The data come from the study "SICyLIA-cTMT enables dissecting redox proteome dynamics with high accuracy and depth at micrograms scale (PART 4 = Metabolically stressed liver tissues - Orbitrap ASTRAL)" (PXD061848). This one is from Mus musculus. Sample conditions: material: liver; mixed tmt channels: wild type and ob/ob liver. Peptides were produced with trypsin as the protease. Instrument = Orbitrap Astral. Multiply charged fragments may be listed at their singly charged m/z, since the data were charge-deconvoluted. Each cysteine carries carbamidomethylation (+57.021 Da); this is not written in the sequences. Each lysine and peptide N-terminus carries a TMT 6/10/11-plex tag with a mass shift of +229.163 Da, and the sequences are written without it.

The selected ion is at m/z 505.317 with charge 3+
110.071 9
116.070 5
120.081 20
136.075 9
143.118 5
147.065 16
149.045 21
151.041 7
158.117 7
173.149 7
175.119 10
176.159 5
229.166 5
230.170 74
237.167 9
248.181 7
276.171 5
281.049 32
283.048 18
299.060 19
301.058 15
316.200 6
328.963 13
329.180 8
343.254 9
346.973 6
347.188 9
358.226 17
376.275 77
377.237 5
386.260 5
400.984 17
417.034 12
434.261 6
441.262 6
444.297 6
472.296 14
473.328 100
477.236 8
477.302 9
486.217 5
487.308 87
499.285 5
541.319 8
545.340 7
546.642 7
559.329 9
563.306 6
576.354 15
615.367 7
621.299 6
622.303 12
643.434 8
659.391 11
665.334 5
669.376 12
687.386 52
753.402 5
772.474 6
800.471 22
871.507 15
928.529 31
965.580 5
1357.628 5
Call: LESQLAGIPK (confidence 99%)
Modifications: only the fixed ones
Calculated mass: 1512.9281 Da
Explained intensity: 48%
Backbone bonds with an ion: 9 of 9
Protein: ATP-binding cassette sub-family D member 2 (Abcd2, Q61285)
Species: Mus musculus
Precursor neutral mass: 1512.929 Da
Order not fixed by the main ion series: none
Annotated peaks:
110.071 9 unassigned
116.070 5 unassigned
120.081 20 unassigned
136.075 9 unassigned
143.118 5 unassigned
147.065 16 unassigned
149.045 21 unassigned
151.041 7 unassigned
158.117 7 unassigned
173.149 7 unassigned
175.119 10 unassigned
176.159 5 unassigned
229.166 5 unassigned
230.170 74 tag ion
237.167 9 y2++
248.181 7 unassigned
276.171 5 unassigned
281.049 32 unassigned
283.048 18 unassigned
299.060 19 unassigned
301.058 15 unassigned
316.200 6 unassigned
328.963 13 unassigned
329.180 8 internal SQL
343.254 9 b1
346.973 6 unassigned
347.188 9 unassigned
358.226 17 unassigned
376.275 77 y1
377.237 5 unassigned
386.260 5 unassigned
400.984 17 unassigned
417.034 12 unassigned
434.261 6 unassigned
441.262 6 unassigned
444.297 6 a2
472.296 14 b2
473.328 100 y2
477.236 8 unassigned
477.302 9 unassigned
486.217 5 unassigned
487.308 87 unassigned
499.285 5 unassigned
541.319 8 b3-H2O
545.340 7 unassigned
546.642 7 unassigned
559.329 9 b3
563.306 6 unassigned
576.354 15 unassigned
615.367 7 unassigned
621.299 6 unassigned
622.303 12 unassigned
643.434 8 y4
659.391 11 a4
665.334 5 unassigned
669.376 12 b4-H2O
687.386 52 b4
753.402 5 unassigned
772.474 6 a5
800.471 22 b5
871.507 15 b6
928.529 31 b7
965.580 5 unassigned
1357.628 5 unassigned